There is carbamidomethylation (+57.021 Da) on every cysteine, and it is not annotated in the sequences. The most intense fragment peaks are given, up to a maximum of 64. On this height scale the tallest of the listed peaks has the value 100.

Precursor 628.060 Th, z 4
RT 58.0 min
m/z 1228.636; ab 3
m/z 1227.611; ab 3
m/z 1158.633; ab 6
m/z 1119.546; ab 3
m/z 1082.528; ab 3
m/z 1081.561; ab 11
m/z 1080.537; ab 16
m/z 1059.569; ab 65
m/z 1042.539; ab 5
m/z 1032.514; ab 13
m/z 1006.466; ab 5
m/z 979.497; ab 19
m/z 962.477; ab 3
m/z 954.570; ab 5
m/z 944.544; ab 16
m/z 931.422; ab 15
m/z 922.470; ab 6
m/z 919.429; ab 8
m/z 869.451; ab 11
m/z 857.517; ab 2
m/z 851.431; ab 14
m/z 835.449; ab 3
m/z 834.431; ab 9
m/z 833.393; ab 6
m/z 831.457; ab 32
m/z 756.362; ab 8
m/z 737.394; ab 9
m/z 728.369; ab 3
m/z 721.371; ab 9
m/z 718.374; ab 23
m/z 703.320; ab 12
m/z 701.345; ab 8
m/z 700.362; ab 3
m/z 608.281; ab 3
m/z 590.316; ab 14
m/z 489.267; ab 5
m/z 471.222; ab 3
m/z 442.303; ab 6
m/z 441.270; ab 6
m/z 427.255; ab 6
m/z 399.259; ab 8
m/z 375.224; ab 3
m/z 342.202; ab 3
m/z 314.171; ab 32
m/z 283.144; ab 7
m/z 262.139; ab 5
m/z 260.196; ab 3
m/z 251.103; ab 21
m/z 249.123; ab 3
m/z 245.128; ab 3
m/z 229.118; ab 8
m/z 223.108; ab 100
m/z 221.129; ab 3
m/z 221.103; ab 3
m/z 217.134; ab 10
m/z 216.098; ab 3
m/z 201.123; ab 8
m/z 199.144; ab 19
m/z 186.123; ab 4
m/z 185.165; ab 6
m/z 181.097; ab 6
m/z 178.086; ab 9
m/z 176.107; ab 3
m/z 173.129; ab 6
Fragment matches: y2 (262.139), y6 (737.394), y7 (851.431), y8 (922.470), y9 (979.497), y10 (1080.537), y11 (1227.611), b2 (251.103), b9 (1006.466), b10 (1119.546), y9-NH3 (962.477), b8-H2O (931.422), a2 (223.108)
Putative IDs: {"SYLGNREEGLYFTGANGYRVDK": "fairly confident"}
Calculated mass: 2508.2034 Da
Explained intensity: 32%
Bonds covered: 10 of 21
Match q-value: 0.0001

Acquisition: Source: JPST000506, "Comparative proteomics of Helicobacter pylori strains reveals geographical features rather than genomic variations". The sample: organism: Helicobacter pylori. The digesting enzyme was trypsin.